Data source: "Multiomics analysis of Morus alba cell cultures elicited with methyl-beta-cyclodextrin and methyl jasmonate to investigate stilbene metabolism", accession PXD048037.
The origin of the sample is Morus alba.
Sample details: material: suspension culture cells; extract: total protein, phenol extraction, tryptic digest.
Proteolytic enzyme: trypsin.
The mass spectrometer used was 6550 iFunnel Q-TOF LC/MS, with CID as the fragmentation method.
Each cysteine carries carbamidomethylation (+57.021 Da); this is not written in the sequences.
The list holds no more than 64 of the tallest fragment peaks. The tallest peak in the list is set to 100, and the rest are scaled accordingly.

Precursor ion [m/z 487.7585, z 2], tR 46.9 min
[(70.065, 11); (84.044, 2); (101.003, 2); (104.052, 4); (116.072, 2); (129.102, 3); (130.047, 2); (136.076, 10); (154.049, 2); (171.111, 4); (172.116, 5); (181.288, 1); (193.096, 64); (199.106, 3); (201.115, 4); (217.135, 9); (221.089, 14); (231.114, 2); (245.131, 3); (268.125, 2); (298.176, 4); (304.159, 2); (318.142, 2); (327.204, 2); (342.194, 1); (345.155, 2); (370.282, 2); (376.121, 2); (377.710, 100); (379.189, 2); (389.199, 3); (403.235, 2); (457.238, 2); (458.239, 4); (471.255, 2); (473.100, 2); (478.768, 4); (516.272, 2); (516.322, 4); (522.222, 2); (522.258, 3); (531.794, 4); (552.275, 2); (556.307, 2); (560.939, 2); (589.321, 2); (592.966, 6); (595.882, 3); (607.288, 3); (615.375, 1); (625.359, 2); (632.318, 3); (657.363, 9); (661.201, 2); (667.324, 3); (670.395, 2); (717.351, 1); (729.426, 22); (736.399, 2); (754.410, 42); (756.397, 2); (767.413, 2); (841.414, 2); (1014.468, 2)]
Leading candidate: GYPTVYFK (85%); alternatively something else (15%)
Formula: C49H67N9O12; Theoretical neutral mass: 973.4909 Da; Error: +11.8 ppm; Share of listed intensity explained: 65%; Backbone bonds with an ion: 4 of 7; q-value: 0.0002; Source protein: Protein disulfide-isomerase (L484_013361, W9R743); Order not fixed by the main ion series: G1-Y2, Y6-K8
Explained peaks: 70.065 [imm P] | 129.102 [y1-H2O] | 136.076 [imm Y] | 171.111 [internal PT-CO] | 193.096 [a2] | 199.106 [internal PT] | 221.089 [b2] | 298.176 [internal PTV] | 318.142 [b3] | 377.710 [y6 2+] | 457.238 [y3] | 556.307 [y4] | 657.363 [y5] | 736.399 [y6-H2O] | 754.410 [y6]